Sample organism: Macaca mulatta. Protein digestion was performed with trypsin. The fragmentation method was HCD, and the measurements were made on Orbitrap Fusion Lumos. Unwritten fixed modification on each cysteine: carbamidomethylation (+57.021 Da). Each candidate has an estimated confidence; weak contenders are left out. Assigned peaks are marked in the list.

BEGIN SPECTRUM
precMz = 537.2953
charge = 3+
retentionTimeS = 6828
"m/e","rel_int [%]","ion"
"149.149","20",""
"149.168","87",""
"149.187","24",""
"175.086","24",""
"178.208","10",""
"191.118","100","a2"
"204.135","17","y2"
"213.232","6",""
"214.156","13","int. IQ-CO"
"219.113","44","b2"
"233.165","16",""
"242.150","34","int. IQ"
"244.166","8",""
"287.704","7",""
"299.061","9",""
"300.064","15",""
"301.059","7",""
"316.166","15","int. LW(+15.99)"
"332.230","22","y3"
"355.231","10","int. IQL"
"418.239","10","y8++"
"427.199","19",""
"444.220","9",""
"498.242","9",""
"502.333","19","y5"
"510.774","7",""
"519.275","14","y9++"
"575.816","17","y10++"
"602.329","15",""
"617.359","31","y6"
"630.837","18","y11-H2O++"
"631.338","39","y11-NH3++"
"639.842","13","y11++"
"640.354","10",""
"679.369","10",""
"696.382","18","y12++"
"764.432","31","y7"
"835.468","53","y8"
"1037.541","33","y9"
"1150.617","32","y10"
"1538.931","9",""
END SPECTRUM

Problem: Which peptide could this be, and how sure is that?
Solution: AFIQLW(+15.99)AFDAVKGK
Confidence: 90%

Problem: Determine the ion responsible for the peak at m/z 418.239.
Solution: m/z 418.239 = y8++; the last 8 residues (AFDAVKGK), charge 2+.

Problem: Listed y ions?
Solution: y2, y3, y5, y6, y7, y8, y9, y10, y11 and y12.